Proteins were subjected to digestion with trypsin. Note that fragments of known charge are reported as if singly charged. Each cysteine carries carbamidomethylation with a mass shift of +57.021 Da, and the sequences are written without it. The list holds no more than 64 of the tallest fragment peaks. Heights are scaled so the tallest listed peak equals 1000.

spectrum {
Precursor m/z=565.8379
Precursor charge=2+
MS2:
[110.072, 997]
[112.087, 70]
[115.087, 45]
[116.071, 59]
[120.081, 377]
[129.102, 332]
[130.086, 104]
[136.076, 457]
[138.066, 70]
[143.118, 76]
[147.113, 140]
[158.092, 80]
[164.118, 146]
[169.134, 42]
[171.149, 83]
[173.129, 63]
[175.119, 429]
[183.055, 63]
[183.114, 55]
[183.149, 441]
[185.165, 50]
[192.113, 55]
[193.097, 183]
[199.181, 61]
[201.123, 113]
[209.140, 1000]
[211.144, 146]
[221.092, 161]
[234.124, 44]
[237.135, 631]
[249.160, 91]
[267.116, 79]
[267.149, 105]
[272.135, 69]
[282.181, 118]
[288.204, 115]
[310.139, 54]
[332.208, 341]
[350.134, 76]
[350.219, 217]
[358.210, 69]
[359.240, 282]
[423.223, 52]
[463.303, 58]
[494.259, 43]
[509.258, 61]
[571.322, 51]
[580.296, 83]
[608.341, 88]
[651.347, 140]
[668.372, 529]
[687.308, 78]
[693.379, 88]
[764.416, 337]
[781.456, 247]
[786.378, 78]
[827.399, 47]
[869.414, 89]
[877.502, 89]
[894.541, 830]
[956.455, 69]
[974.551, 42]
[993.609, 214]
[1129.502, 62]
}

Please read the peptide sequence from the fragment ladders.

The precursor's neutral mass is 1129.661 Da, given m/z 565.8379 and charge 2+.

Stepping through the y ions from the C-terminus, beginning from water plus a proton (19.018):
y1 175.119: +156.101 = R
y3 359.240: +184.121 = possibly A + L/I (order not shown)
y5 571.322: +212.082 = possibly D + P (order not shown)
y6 668.372: +97.050 = P
y7 781.456: +113.084 = L/I
y8 894.541: +113.085 = L/I
y9 993.609: +99.068 = V
MH+ minus the last y ion: 137.06 = H

b series, read from the N-terminus, beginning at a proton (1.007):
b2 237.135: +236.128 = possibly H + V (order not shown)
b3 350.219: +113.084 = L/I
b4 463.303: +113.084 = L/I

Result: HVLLP[212.082][184.121]R, incomplete where a mass is shown. I and L are not distinguished.

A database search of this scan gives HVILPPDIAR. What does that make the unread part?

PD accounts for the 212.082 gap (calc. 212.080).
IA accounts for the 184.121 gap (calc. 184.121).
Whole peptide: calculated 1129.661 Da, measured 1129.661.

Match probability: 99%
Assignments: 110.072 H immonium; 112.087 R-17 immonium; 158.092 y1-17; 175.119 y1; 183.149 LP-28 internal; 209.140 a2; 211.144 LP internal; 237.135 b2; 310.139 PPD internal; 332.208 b3-18; 350.219 b3; 359.240 y3; 423.223 LPPD internal; 463.303 b4; 494.259 PPDIA internal; 571.322 y5; 651.347 y6-17; 668.372 y6; 781.456 y7; 894.541 y8; 993.609 y9